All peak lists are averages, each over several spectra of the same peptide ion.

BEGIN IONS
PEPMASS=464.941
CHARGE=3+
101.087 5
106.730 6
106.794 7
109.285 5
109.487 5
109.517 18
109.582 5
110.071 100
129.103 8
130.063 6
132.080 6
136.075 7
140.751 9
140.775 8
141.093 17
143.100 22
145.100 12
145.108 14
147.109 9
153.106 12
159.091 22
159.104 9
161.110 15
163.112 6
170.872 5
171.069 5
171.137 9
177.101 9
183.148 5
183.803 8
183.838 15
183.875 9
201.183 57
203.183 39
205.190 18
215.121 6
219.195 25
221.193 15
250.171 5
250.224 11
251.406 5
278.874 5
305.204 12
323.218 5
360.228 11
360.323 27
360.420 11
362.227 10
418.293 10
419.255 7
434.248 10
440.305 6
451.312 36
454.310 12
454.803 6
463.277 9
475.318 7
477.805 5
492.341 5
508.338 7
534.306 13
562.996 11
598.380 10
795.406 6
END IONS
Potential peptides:
#1 [+304.2054]-GTAFGGFK[+304.2054]	90%
Molecular formula: C51[13C]14H101N15[15N]2O16
Matched intensity: 12%
Bond coverage: 5 of 7
Stretches of unproven order: F4-G6
Fragment matches: intact tag at 305.204, b1 at 362.227, y1 at 451.312, b2 at 463.277, b3 at 534.306, y2 at 598.380, b6 at 795.406

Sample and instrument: Sample organism: Arabidopsis thaliana. MS2 fragmentation method: HCD.